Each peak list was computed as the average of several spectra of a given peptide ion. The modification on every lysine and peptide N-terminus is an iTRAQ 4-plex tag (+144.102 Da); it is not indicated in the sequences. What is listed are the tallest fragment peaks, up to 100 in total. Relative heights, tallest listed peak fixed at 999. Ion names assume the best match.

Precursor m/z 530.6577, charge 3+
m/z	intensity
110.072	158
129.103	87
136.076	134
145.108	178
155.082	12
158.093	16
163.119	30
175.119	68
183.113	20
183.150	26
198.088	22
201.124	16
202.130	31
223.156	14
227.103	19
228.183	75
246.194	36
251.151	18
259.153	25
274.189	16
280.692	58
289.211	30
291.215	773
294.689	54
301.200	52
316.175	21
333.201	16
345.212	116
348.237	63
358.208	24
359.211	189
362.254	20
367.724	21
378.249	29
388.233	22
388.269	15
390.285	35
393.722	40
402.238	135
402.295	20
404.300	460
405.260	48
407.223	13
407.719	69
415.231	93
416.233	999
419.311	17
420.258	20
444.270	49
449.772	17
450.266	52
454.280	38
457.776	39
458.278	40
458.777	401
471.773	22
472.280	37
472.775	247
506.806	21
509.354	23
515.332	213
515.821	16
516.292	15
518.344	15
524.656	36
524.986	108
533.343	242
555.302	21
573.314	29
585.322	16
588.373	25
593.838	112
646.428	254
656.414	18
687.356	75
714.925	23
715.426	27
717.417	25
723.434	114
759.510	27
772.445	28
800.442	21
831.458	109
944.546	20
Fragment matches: 291.215 (y1+), 404.300 (y2+), 533.343 (y3+), 646.428 (y4+), 759.510 (y5+), 202.130 (b1+), 316.175 (b2+), 588.373 (b3+), 294.689 (b3++), 717.417 (b4+), 359.211 (b4++), 831.458 (b5+), 416.233 (b5++), 944.546 (b6+), 472.775 (b6++), 593.838 (b8++), 274.189 (y1-NH3+), 515.332 (y3-H2O+), 407.223 (b5-H2O++), 407.719 (b5-NH3++), 585.322 (b8-NH3++), 524.656 (precursor-H2O+++), 524.986 (precursor-NH3+++), 516.292 (internal NKE), 145.108 (intact tag)
Peptide: GNKENILEIK, firm
Modified residues: only the fixed ones; Explained intensity: 60%

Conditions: Origin (species): Plasmodium falciparum. Fragmentation | HCD.